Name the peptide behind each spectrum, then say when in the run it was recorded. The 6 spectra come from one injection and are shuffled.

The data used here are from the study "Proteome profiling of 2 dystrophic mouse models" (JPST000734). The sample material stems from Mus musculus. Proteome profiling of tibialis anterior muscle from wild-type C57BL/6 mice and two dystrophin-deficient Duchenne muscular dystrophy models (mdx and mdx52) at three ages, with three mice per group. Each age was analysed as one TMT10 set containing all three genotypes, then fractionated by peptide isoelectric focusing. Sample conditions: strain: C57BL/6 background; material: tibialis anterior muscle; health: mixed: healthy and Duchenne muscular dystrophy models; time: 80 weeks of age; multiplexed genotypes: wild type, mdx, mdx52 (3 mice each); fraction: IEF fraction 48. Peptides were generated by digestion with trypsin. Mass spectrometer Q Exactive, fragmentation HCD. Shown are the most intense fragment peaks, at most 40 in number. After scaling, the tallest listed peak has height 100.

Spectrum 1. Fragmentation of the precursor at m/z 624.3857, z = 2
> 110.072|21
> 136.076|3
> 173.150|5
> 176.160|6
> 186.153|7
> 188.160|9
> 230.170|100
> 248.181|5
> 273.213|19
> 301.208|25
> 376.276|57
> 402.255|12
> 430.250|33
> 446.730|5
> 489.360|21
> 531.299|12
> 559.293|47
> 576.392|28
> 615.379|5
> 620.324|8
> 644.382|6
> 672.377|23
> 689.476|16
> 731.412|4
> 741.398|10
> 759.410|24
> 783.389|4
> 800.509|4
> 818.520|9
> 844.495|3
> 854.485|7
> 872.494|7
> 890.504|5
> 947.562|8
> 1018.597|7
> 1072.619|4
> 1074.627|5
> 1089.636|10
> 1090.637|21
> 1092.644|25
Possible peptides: {"[+229.1629]-AEELSLK[+229.1629]": 0.99}
Assigned peaks: [(230.170, "intact tag"), (273.213, "a1"), (301.208, "b1"), (376.276, "y1"), (402.255, "a2"), (430.250, "b2"), (489.360, "y2"), (531.299, "a3"), (559.293, "b3"), (576.392, "y3"), (615.379, "parent-H2O^2"), (644.382, "a4"), (672.377, "b4"), (689.476, "y4"), (731.412, "a5"), (741.398, "b5-H2O"), (759.410, "b5"), (800.509, "y5-H2O"), (818.520, "y5"), (844.495, "a6"), (854.485, "b6-H2O"), (872.494, "b6"), (947.562, "y6")]
Elution time: 37.9 minutes

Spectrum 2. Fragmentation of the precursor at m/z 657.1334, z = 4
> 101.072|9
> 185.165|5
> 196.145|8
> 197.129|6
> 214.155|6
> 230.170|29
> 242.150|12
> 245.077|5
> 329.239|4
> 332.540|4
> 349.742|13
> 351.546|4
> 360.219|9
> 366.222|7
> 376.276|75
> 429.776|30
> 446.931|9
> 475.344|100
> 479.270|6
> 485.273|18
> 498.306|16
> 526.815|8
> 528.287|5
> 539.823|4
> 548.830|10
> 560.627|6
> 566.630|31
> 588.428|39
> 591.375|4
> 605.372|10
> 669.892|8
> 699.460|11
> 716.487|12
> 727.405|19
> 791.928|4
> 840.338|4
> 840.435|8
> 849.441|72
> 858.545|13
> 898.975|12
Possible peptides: {"[+229.1629]-VGK[+229.1629]DHTLEDEDVIQIVK[+229.1629]": 0.99}
Assigned peaks: [(101.072, "immonium Q"), (214.155, "int(IQ-CO)"), (230.170, "intact tag"), (242.150, "int(IQ)"), (245.077, "int(ED)"), (329.239, "b1"), (332.540, "b5^3"), (366.222, "b6^3"), (376.276, "y1"), (429.776, "b4^2"), (446.931, "b8^3"), (475.344, "y2"), (485.273, "b9^3"), (498.306, "b5^2"), (528.287, "b10^3"), (539.823, "b6-H2O^2"), (548.830, "b6^2"), (566.630, "b11^3"), (588.428, "y3"), (605.372, "b7^2"), (669.892, "b8^2"), (699.460, "y4-NH3"), (716.487, "y4"), (727.405, "b9^2"), (791.928, "b10^2"), (840.435, "b11-H2O^2"), (849.441, "b11^2"), (858.545, "b4"), (898.975, "b12^2")]
Elution time: 44.7 minutes

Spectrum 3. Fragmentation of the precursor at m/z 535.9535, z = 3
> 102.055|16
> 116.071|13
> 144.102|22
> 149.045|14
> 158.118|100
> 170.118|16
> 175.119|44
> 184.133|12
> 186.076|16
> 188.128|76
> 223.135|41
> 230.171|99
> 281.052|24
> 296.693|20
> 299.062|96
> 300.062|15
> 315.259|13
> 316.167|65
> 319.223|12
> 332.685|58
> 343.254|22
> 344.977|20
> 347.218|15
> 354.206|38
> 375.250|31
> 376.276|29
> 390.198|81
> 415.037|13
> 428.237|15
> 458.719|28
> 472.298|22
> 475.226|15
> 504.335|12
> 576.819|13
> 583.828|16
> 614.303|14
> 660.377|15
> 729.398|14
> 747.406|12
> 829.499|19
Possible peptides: {"[+229.1629]-IETSSLDGENRR": 0.99}
Assigned peaks: [(102.055, "immonium E"), (175.119, "y1"), (223.135, "y3^2"), (230.171, "intact tag"), (315.259, "a1"), (316.167, "y5^2"), (343.254, "b1"), (428.237, "y3-NH3"), (472.298, "b2"), (614.303, "y5-NH3"), (660.377, "b4"), (729.398, "b5-H2O"), (747.406, "b5")]
Elution time: 22.7 minutes

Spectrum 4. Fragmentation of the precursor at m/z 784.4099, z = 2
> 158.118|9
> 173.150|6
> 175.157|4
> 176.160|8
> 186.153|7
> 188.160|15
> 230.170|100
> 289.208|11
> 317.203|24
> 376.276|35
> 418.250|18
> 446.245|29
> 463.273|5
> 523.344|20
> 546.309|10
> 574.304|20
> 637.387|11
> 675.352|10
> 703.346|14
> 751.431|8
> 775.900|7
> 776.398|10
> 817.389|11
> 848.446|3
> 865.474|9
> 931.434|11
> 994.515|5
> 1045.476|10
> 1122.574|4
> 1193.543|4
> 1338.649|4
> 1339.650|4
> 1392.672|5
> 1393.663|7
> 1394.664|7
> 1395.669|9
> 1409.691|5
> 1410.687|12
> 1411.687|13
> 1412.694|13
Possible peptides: {"[+229.1629]-SEQENNNFK[+229.1629]": 0.99}
Assigned peaks: [(230.170, "intact tag"), (289.208, "a1"), (317.203, "b1"), (376.276, "y1"), (418.250, "a2"), (446.245, "b2"), (523.344, "y2"), (546.309, "a3"), (574.304, "b3"), (637.387, "y3"), (675.352, "a4"), (703.346, "b4"), (751.431, "y4"), (775.900, "parent-NH3^2"), (776.398, "parent-NH3^2 iso1"), (817.389, "b5"), (848.446, "y5-NH3"), (865.474, "y5"), (931.434, "b6"), (994.515, "y6"), (1045.476, "b7"), (1122.574, "y7")]
Elution time: 21.9 minutes

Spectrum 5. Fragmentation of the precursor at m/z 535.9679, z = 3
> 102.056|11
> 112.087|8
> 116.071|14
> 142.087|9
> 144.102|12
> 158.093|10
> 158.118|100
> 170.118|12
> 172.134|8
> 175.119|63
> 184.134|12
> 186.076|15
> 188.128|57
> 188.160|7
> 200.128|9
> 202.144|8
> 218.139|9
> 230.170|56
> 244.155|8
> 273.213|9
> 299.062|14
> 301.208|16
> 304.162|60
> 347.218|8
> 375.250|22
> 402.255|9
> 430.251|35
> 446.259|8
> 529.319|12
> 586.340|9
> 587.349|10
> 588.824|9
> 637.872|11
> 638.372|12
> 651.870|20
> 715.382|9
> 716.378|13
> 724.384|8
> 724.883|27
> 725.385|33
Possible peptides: {"[+229.1629]-AEVGEK[+229.1629]TEER": 0.99}
Assigned peaks: [(102.056, "immonium E"), (112.087, "immonium R-NH3"), (158.093, "y1-NH3"), (175.119, "y1"), (230.170, "intact tag"), (273.213, "a1"), (301.208, "b1"), (304.162, "y2"), (402.255, "a2"), (430.251, "b2"), (446.259, "y5^2"), (529.319, "b3"), (586.340, "b4"), (587.349, "b7^2"), (588.824, "y8^2"), (651.870, "b8^2"), (715.382, "b5")]
Elution time: 17.6 minutes

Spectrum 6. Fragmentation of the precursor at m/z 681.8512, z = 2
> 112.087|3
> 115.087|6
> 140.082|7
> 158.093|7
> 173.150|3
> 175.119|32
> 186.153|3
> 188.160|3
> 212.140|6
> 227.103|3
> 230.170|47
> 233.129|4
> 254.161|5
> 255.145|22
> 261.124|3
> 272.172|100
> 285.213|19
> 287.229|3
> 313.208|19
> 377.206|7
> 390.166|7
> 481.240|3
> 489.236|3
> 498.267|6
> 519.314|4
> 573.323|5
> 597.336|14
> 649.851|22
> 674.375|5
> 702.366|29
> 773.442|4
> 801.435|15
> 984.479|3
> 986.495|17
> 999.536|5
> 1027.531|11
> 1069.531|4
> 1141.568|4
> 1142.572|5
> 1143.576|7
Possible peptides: {"[+229.1629]-M[+15.9949]PYEVPEPR": 0.99}
Assigned peaks: [(112.087, "immonium R-NH3"), (158.093, "y1-NH3"), (175.119, "y1"), (227.103, "int(PE)"), (230.170, "intact tag"), (233.129, "int(PY-CO)"), (254.161, "y2-H2O"), (255.145, "y2-NH3"), (261.124, "int(PY)"), (272.172, "y2"), (377.206, "b1"), (390.166, "int(PYE)"), (481.240, "y4-NH3"), (489.236, "int(PYEV)"), (498.267, "y4"), (573.323, "b3-CH4SO"), (597.336, "y5"), (649.851, "parent-CH4SO^2"), (702.366, "b4-CH4SO"), (801.435, "b5-CH4SO"), (986.495, "y8"), (1027.531, "b7-CH4SO")]
Elution time: 30.8 minutes